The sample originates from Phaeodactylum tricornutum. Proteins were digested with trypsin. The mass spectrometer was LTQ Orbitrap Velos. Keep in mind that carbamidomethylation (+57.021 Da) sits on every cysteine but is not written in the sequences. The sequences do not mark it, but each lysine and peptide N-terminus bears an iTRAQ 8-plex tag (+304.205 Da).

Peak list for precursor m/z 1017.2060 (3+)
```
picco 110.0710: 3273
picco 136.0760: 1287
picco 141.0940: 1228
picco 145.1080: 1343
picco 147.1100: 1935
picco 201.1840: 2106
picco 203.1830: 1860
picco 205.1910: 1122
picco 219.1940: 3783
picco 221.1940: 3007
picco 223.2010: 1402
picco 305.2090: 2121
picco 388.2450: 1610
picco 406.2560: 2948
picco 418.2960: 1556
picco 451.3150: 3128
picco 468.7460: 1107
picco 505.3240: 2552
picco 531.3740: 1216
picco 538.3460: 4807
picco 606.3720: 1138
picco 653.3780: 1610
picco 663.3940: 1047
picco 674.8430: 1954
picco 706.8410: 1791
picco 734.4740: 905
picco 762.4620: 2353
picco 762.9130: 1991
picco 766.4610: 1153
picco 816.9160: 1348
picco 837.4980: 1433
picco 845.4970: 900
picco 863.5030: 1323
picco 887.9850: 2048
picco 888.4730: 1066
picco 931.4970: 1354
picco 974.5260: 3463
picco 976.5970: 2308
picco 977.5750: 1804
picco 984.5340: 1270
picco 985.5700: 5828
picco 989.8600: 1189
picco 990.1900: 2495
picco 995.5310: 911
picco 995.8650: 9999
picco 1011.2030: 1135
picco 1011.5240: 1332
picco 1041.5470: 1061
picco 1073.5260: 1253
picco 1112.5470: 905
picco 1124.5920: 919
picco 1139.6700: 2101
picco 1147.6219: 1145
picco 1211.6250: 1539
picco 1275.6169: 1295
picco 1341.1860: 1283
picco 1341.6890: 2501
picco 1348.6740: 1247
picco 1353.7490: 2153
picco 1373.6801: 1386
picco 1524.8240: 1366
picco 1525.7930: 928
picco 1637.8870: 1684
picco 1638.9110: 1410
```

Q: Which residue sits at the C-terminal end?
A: That is lysine (K).

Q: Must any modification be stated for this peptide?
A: Yes - oxidation on M16 and oxidation on M18.

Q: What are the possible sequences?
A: TVTGVTLYVDNGLHSM(+15.99)GM(+15.99)ALDSK
Reliability: very strong, 99%
Runners-up: none in contention

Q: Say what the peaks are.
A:
Imm-H	110.0710
Imm-Y	136.0760
cleaved tag	305.2090
b1	406.2560
y1	451.3150
b2	505.3240
y2	538.3460
b3	606.3720
y3	653.3780
b4	663.3940
y10-CH4SO(2+)	674.8430
y10(2+)	706.8410
b5	762.4620
y4	766.4610
y5	837.4980
b6-H2O	845.4970
b6	863.5030
b14(2+)	887.9850
b15(2+)	931.4970
b7	976.5970
y6	984.5340
precursor-CH4SO(3+)	995.8650
precursor-H2O(3+)	1011.2030
precursor-NH3(3+)	1011.5240
y7	1041.5470
y8-CH4SO	1124.5920
b8	1139.6700
y9-CH4SO	1211.6250
y9	1275.6169
y10-CH4SO	1348.6740
b10	1353.7490
b12	1524.8240
y11	1525.7930
b13	1637.8870

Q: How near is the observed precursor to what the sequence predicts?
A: Error in ppm: +7.9 (calculated m/z 1017.1980).

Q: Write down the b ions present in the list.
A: b1, b2, b3, b4, b5, b6, b7, b8, b10, b12, b13, b14 and b15.

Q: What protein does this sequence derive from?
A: Enoyl-[acyl-carrier-protein] reductase (NADH) (PTTT1_LOCUS28402, A0A8J9S8F9), residues 281 to 303.